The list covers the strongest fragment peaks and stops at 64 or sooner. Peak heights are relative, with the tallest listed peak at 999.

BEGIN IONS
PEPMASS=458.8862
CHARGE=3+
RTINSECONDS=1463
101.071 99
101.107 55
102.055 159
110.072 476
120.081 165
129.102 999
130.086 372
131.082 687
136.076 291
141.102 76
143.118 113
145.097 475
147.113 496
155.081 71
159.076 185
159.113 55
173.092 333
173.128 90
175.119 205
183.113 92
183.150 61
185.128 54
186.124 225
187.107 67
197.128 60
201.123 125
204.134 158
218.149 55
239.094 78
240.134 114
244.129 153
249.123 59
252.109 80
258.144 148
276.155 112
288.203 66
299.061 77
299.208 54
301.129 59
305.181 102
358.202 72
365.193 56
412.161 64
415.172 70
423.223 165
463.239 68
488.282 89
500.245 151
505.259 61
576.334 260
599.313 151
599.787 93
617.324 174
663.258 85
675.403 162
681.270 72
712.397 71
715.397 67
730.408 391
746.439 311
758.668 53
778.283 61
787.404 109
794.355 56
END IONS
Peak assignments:
- 101.11: Imm-K
- 102.06: Imm-E
- 110.07: Imm-H
- 120.08: Imm-F
- 129.10: y1-H2O
- 130.09: y1-NH3
- 131.08: a2
- 136.08: Imm-Y
- 147.11: y1
- 159.08: b2
- 258.14: y2-H2O
- 276.16: y2
- 365.19: internal NHI
- 415.17: internal YHN
- 423.22: y3
- 599.79: y9-H2O²⁺
- 787.40: y6
Sequence: SAEYHNHIFEK - 99%
Modifications: none; Elemental formula: C62H87N17O19; Theoretical neutral mass: 1373.6364 Da; Precursor error: +0.3 ppm; Share of listed intensity explained: 45%; Taxon: Sparus aurata; Neutral mass: 1373.637 Da

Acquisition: The origin of the sample is Sparus aurata. Label-free shotgun proteomics of gilthead seabream liver to characterise the hepatic stress response. Three separate trials (overcrowding, repeated net handling with air exposure, and hypoxia) each compared a control group with a challenged group in triplicate tanks, with two fish sampled per tank. Experimental condition: material: liver; trial: overcrowding; time: 54 days. Protein cleavage by trypsin. Spectra from Q Exactive.